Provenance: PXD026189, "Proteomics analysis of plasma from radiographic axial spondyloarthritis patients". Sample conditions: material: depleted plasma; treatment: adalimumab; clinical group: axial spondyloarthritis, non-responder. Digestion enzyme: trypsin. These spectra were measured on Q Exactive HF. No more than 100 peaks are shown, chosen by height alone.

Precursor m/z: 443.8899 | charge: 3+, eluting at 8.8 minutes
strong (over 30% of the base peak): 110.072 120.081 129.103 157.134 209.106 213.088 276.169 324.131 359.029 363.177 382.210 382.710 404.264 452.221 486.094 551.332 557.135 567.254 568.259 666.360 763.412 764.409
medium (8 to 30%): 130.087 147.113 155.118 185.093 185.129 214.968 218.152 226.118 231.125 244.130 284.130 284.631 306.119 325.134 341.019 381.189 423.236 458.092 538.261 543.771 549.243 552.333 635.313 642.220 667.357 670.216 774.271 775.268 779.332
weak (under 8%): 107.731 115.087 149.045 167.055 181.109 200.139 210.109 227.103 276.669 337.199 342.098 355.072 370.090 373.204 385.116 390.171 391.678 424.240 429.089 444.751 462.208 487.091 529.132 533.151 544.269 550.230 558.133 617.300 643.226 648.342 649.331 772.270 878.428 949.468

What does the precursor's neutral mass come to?
It comes to 1328.648 Da, via (m/z − 1.00728) × 3.

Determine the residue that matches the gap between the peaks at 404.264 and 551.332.
A gap of 147.068 fits phenylalanine (F), residue mass 147.068.

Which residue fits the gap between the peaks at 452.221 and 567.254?
The gap comes to 115.033. The residue that fits is aspartate (D), residue mass 115.027.

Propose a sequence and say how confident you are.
{"DKHADPDFTRK": "firm, 99%"}

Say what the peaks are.
y6++ at 382.210 | y4+ at 551.332 | b5+ at 567.254 | y1-H2O+ at 129.103 | y5+ at 666.360 | y6+ at 763.412 | internal HAD at 324.131 | immonium H at 110.072 | y3+ at 404.264 | immonium F at 120.081 | b3-H2O+ at 363.177 | internal DP at 213.088 | y6++ M+1 at 382.710 | b4+ at 452.221 | y6+ M+1 at 764.409 | b5+ M+1 at 568.259 | y4++ at 276.169 | b2-H2O+ at 226.118 | b5++ at 284.130 | y4+ M+1 at 552.333 | y5+ M+1 at 667.357 | y1+ at 147.113 | b7+ at 779.332 | y9++ at 543.771 | b5-H2O+ at 549.243 | internal DP-CO at 185.093 | b5++ M+1 at 284.631 | b2+ at 244.130 | internal HAD M+1 at 325.134 | b3+ at 381.189 | y1-NH3+ at 130.087 | internal KHA at 337.199 | y9++ M+1 at 544.269 | y6-H2O++ at 373.204 | y5-NH3+ at 649.331 | y4++ M+1 at 276.669 | b5-NH3+ at 550.230 | y5-H2O+ at 648.342 | y8+ at 949.468 | b7++ at 390.171 | b2-NH3+ at 227.103